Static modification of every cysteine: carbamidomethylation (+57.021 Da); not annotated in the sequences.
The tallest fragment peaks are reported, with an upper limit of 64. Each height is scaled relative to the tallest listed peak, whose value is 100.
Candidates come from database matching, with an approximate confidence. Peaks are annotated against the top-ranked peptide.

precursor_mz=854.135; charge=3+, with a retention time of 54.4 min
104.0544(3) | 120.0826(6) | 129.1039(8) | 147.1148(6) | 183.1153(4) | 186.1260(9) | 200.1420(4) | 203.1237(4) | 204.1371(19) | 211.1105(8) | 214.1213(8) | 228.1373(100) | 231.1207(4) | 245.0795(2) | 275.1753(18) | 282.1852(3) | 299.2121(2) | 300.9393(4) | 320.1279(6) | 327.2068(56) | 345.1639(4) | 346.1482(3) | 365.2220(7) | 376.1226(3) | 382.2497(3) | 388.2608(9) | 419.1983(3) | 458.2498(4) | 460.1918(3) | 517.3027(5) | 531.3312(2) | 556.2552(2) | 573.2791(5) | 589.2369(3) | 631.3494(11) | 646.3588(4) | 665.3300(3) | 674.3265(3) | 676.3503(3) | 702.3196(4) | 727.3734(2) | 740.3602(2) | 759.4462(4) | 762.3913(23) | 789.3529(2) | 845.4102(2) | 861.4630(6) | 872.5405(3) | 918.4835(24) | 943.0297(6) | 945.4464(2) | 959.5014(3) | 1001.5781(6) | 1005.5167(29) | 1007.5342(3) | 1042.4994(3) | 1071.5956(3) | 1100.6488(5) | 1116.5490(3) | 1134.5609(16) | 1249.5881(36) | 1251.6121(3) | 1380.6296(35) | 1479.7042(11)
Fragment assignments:
* 120.0826 = immonium F
* 129.1039 = y(1)-H2O
* 147.1148 = y(1)
* 320.1279 = b(3)
* 419.1983 = b(4)
* 531.3312 = y(4)
* 646.3588 = y(5)
* 665.3300 = b(13)-H2O(2+)
* 674.3265 = b(13)(2+)
* 759.4462 = y(6)
* 872.5405 = y(7)
* 943.0297 = y(17)(2+)
* 959.5014 = b(9)
* 1001.5781 = y(8)
* 1071.5956 = y(19)(2+)
* 1100.6488 = y(9)
Candidate: GDFVKEPSVTEGTLVELIDQQKK - highly likely
Chemical formula: C113H186N28O39 | Bond coverage: 12 of 22 | Protein match: Class I SAM-dependent rRNA methyltransferase (RAK27_01130, A0AAW9JY28) | Position in protein: 24-46 | Measured neutral mass: 2559.383 Da | Residues whose order the peaks leave open: G1-F3, K5-E6, P7-V9, T10-T13, Q20-K22
Probably mixed in: INVMDESGVMNELAGK (2+, m/z 853.92): y(2) 204.1371, b(2) 228.1373, y(3) 275.1753, b(3) 327.2068, y(4) 388.2608, b(4) 458.2498, y(5) 517.3027, b(5) 573.2791, y(6) 631.3494, b(6) 702.3196, y(7) 762.3913, b(7) 789.3529, y(8) 861.4630, y(9) 918.4835, b(9) 945.4464, y(10) 1005.5167, y(11) 1134.5609, y(12) 1249.5881, y(13) 1380.6296, y(14) 1479.7042

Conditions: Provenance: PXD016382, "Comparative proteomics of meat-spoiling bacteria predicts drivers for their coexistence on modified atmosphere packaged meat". Conditions of this sample: material: bacterial cells; medium: meat simulation medium; time: exponential growth phase. Enzymatic digestion was performed using trypsin. Note that the data were acquired on Q Exactive HF-X with HCD fragmentation.